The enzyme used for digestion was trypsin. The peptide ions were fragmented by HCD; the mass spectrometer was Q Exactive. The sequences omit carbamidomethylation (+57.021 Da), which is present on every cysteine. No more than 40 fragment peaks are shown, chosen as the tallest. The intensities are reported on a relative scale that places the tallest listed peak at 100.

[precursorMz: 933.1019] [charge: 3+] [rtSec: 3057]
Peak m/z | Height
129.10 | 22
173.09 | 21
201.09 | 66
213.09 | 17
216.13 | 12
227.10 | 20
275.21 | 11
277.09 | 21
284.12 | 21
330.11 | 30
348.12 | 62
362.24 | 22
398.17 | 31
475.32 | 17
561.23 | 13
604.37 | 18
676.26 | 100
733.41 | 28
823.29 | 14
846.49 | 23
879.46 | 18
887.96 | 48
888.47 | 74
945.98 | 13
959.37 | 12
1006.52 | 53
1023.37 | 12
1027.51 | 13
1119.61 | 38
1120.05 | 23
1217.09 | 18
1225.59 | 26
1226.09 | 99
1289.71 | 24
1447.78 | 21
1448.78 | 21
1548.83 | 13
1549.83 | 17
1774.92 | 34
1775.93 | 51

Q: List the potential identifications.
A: AEM(ox)PDGQYDPETGTGLLCIEELSKK
ID confidence: 99%
Not ruled out: -

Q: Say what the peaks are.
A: y1-H2O 129.10 | a2 173.09 | b2 201.09 | int PD 213.09 | int SK 216.13 | int PE 227.10 | y2 275.21 | int EM(ox) 277.09 | b3-CH4SO 284.12 | b3-H2O 330.11 | b3 348.12 | y3 362.24 | int PDGQ 398.17 | y4 475.32 | int PDGQY 561.23 | y5 604.37 | int PDGQYD 676.26 | y6 733.41 | y7 846.49 | y16 2+ 887.96 | y16 2+ isotope 888.47 | b9-CH4SO 959.37 | y8 1006.52 | b9 1023.37 | y9 1119.61 | y22-NH3 2+ 1217.09 | y22 2+ 1225.59 | y11 1289.71 | y13 1447.78 | y13 isotope 1448.78 | y14 1548.83 | y14 isotope 1549.83 | y16 1774.92 | y16 isotope 1775.93

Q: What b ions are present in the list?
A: b2, b3 and b9.

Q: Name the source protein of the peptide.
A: Myomesin-3 (MYOM3, Q5VTT5), residues 1158 to 1182.

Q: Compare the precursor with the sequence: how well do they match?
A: Calc. m/z 933.1017, error +0.2 ppm.

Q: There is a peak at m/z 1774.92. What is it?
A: m/z 1774.92, ion y16, the last 16 residues (PETGTGLLCIEELSKK), charge 1+.